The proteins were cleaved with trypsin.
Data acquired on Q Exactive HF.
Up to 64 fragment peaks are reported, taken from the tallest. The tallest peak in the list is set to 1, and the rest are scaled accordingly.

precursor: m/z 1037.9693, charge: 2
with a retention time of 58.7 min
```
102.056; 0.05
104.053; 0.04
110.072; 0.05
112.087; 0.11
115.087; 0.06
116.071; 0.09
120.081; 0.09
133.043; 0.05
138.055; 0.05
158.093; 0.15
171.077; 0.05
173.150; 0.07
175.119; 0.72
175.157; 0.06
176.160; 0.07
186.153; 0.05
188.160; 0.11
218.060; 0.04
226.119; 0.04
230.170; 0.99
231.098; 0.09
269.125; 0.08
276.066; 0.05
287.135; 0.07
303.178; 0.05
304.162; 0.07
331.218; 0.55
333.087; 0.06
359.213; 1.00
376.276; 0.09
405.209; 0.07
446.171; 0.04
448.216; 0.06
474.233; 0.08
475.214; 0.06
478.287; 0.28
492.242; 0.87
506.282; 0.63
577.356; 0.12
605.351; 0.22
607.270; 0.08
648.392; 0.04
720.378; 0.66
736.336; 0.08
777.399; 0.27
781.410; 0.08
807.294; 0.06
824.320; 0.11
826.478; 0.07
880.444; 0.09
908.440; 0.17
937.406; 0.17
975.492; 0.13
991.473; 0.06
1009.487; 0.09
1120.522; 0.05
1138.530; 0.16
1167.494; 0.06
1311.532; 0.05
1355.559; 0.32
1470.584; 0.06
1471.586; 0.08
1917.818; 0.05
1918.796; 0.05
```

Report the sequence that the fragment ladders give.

A neutral mass of 2073.924 Da follows from the precursor at m/z 1037.9693 with charge 2+.

y ladder, read from the C-terminal end, beginning with water plus a proton (19.018):
y1 175.119: +156.101 = R
y2 304.162: +129.043 = E
y3 405.209: +101.047 = T
y4 492.242: +87.033 = S
y5 607.270: +115.028 = D
y7 824.320: +217.050 = possibly C(+57.02) + G (order not shown)
y8 937.406: +113.086 = L/I
y10 1167.494: +230.088 = possibly E + T (order not shown)
y12 1355.559: +188.065 = possibly G + M, or S + T (order not shown)
y13 1470.584: +115.025 = D
What remains between the final y ion and the whole peptide (MH+)? 604.35 = an unassigned stretch

Beginning at a proton (1.007), read the b ions from the N-terminus:
b1 359.213: +358.206 = E with the terminal +229.16
b2 506.282: +147.069 = F
b3 605.351: +99.069 = V
b4 720.378: +115.027 = D
b5 777.399: +57.021 = G
b6 908.440: +131.041 = M
b7 1009.487: +101.047 = T
b8 1138.530: +129.043 = E

Sequence with mass gaps: (tmt)-EFVDGMTEL[217.050]DSTER. Mass does not tell L from I, so L stands for either.

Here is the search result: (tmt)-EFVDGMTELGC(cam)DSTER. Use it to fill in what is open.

- GC(cam): calculated 217.052, observed 217.050
Whole peptide: calculated 2073.919 Da, measured 2073.924.

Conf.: 0.99
Matched peaks: 102.056 Imm-E, 104.053 Imm-M, 112.087 Imm-R-NH3, 120.081 Imm-F, 133.043 Imm-C(cam), 158.093 y1-NH3, 175.119 y1, 218.060 int(GC(cam)), 230.170 tag ion, 231.098 int(TE), 276.066 int(C(cam)D), 287.135 y2-NH3, 304.162 y2, 331.218 a1, 333.087 int(GC(cam)D), 359.213 b1, 405.209 y3, 446.171 int(LGC(cam)D), 474.233 y4-H2O, 475.214 y4-NH3, 478.287 a2, 492.242 y4, 506.282 b2, 577.356 a3, 605.351 b3, 607.270 y5, 720.378 b4, 777.399 b5, 807.294 y7-NH3, 824.320 y7, 880.444 a6, 908.440 b6, 937.406 y8, 991.473 b7-H2O, 1009.487 b7, 1120.522 b8-H2O, 1138.530 b8, 1167.494 y10, 1355.559 y12, 1470.584 y13, 1471.586 y13 iso1